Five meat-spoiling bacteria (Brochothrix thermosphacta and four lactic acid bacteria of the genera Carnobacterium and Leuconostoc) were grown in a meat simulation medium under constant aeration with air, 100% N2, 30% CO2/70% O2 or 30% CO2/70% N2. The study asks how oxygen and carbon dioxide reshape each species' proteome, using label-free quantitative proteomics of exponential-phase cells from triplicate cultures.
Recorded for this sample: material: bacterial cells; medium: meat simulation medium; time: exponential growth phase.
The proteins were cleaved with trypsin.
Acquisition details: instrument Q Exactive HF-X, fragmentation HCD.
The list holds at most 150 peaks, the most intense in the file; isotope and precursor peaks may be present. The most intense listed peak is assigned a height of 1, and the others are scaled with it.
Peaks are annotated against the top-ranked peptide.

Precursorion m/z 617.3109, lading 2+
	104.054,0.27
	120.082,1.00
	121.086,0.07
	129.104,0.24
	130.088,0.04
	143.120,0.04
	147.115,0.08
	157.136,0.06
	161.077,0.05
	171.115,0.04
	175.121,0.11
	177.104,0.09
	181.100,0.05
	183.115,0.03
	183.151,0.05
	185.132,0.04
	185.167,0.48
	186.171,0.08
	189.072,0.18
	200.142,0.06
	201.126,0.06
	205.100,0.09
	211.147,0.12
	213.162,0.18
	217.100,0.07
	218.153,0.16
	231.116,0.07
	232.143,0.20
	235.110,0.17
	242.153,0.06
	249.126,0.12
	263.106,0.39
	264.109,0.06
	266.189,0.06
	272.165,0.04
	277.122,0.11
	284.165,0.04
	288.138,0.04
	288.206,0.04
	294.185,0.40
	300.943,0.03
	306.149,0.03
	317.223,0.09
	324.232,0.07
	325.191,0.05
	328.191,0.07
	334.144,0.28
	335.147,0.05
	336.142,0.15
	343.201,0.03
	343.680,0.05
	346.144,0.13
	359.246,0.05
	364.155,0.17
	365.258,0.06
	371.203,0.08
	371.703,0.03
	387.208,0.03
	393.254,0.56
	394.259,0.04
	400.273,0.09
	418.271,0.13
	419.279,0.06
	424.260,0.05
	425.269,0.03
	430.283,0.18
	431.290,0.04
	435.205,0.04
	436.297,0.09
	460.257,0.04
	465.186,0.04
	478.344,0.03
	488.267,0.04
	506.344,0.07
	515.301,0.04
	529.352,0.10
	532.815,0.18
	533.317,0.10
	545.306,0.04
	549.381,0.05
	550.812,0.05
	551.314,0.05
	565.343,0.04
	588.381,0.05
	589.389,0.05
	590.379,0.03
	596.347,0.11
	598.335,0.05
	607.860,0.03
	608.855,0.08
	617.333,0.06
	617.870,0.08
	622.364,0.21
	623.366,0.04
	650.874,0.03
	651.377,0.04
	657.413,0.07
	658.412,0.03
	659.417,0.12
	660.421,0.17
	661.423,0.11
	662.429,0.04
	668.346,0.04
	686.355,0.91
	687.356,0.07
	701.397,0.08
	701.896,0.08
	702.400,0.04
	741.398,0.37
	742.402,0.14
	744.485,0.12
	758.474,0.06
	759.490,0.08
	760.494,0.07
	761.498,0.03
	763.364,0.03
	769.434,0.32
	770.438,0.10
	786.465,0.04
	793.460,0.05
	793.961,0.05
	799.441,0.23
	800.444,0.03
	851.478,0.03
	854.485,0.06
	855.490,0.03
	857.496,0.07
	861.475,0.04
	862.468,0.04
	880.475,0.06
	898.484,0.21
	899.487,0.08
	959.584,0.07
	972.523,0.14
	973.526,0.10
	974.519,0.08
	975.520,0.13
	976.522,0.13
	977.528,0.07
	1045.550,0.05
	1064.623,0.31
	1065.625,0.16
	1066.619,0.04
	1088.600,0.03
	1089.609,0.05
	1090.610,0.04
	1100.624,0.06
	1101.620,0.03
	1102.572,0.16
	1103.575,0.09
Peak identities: y1 (147.12) | y2 (218.15) | y3 (317.22) | y4 (418.27) | y5 (565.34) | y6 (622.36) | y7 (769.43) | y8 (898.48) | y9 (1045.55) | y10 (1102.57) | b2 (189.07) | b3 (336.14) | b4 (465.19) | y1-H2O (129.10) | y1-NH3 (130.09) | y2-H2O (200.14) | y2-NH3 (201.13) | y8-H2O (880.48) | a2 (161.08) | internal-TVA (272.17) | internal-GFT-H2O (288.14) | internal-GFT (306.15) | internal-GFE (334.14) | imm M (104.05) | imm F (120.08) | imm F M+1 (121.09) | internal-GFE M+1 (335.15) | y6 M+1 (623.37) | y7 M+1 (770.44) | y8 M+1 (899.49) | y10 M+1 (1103.58)
Likeliest peptide: MGFEFGFTVAK (confidence 99%)
Modifications: none; Molecular formula: C59H84N12O15S; Mass error: +14.0 ppm; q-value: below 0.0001; Neutral mass: 1232.607 Da; Stretches of unproven order: none